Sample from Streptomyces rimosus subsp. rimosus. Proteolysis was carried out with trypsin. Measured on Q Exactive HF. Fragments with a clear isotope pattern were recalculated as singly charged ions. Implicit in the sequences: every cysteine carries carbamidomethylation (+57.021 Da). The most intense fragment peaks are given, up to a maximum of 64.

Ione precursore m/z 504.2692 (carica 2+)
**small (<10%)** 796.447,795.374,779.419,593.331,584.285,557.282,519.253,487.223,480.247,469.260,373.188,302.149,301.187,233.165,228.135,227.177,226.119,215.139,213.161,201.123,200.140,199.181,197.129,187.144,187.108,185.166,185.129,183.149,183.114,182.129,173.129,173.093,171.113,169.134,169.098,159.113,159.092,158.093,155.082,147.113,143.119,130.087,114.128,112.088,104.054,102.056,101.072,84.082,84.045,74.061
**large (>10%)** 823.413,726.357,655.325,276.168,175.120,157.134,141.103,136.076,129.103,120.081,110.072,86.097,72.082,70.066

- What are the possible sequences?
  AIPAADFFR, confident, 99%

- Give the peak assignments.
  immonium P 70.066
immonium L/I 86.097
immonium R-NH3 112.088
immonium F 120.081
PA-CO internal 141.103
a2 157.134
y1-NH3 158.093
PA internal 169.098
y1 175.120
b2 185.129
y3 469.260
y4 584.285
y5 655.325
y6 726.357
y7 823.413

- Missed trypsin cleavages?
  Count: 0.

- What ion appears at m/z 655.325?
  m/z 655.325 is y5: the last 5 residues (ADFFR), charge 1+.